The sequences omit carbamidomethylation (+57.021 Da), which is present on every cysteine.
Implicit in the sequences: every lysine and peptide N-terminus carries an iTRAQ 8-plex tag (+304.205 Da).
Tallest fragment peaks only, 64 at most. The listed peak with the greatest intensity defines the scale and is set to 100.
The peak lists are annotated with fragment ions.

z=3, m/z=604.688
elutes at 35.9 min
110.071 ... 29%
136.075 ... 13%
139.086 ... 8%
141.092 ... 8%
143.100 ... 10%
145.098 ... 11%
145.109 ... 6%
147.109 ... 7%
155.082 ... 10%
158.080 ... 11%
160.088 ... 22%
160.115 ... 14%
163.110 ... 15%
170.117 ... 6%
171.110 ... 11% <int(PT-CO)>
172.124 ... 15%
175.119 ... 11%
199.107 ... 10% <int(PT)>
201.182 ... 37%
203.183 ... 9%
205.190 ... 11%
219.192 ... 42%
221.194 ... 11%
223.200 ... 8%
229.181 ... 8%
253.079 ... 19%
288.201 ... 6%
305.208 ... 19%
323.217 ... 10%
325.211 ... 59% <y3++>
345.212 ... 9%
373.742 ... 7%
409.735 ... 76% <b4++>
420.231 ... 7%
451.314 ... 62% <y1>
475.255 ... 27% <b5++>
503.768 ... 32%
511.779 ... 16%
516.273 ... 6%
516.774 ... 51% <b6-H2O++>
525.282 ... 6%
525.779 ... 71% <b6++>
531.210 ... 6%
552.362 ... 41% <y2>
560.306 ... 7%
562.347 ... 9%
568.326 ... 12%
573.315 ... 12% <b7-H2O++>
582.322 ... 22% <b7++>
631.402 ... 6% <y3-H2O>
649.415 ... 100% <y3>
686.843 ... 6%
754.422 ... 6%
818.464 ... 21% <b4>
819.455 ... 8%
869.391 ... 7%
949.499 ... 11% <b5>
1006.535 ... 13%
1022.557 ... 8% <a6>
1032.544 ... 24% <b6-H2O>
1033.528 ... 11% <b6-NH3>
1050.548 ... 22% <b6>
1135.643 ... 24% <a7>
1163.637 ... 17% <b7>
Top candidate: RLEDMTLPTK [0.99]
Modifications: only the fixed ones
Share of listed intensity explained: 57%
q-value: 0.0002
Protein: Peptidase M28 domain-containing protein (C7M84_012066, A0A423SZU1)
Location: 273-282
Species: Penaeus vannamei
Measured neutral mass: 1811.042 Da
Termini: one end was not made by the enzyme

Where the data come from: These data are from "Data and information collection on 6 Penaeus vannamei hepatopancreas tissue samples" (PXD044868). This sample is of Penaeus vannamei origin. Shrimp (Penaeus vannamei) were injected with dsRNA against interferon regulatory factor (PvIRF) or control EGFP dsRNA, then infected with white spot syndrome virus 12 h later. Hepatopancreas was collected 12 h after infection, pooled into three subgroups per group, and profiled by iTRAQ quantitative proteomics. The proteins were cleaved with trypsin. The peptides were measured on Q Exactive HF.